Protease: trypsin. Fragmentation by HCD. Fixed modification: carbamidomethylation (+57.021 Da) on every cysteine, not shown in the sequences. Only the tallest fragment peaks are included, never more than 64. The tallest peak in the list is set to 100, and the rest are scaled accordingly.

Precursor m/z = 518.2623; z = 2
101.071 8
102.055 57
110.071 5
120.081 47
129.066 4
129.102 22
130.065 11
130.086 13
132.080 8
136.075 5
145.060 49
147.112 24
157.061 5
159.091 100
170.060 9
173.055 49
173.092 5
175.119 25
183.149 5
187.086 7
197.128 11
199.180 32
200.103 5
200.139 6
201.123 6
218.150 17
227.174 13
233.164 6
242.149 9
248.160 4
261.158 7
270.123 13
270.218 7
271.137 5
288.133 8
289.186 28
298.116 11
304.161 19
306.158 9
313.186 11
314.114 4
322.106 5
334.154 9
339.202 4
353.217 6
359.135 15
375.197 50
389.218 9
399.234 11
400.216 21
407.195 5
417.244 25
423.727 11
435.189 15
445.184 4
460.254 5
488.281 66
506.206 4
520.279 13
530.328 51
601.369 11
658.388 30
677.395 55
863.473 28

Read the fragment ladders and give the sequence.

Given a precursor m/z of 518.2623 and a charge of 2+, the neutral mass equals 1034.510 Da.

y series, C-terminal residue first, counted from water plus a proton (19.018):
y1 147.112: +128.094 = K
y2 218.150: +71.038 = A
y3 289.186: +71.036 = A
y4 417.244: +128.058 = Q
y5 530.328: +113.084 = L/I
y6 677.395: +147.067 = F
y7 863.473: +186.078 = W
MH+ minus the last y ion: 172.04 = a gap that could be D + G

b ladder, starting at 1.007 for a proton, read from the N-terminus:
b? 173.055: +172.048 = a gap that could be D + G
b? 359.135: +186.080 = W
b? 506.206: +147.071 = F

Together the steps give (172.048 Da)WFLQAAK, with each open stretch written as its mass. L = Leu or Ile.

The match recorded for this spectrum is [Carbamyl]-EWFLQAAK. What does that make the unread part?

- [Carbamyl]-E: calculated 172.048, observed 172.048
The whole peptide comes to 1034.519 Da, against 1034.510 measured.

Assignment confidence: high, 90%
Fragment ions: 147.112: y1; 218.150: y2; 289.186: y3; 417.244: y4; 530.328: y5; 677.395: y6; 339.202: y6²⁺; 863.473: y7; 173.055: b1; 359.135: b2; 506.206: b3; 129.102: y1-H2O; 130.086: y1-NH3; 200.139: y2-H2O; 201.123: y2-NH3; 399.234: y4-H2O; 400.216: y4-NH3; 423.727: y7-NH3²⁺; 145.060: a1; 200.103: QA internal; 233.164: FL-CO internal; 242.149: LQ internal; 261.158: FL internal; 271.137: QAA internal; 306.158: WF-CO internal; 313.186: LQA internal; 334.154: WF internal; 389.218: FLQ internal; 460.254: FLQA internal; 101.071: immonium Q; 102.055: immonium E; 120.081: immonium F; 159.091: immonium W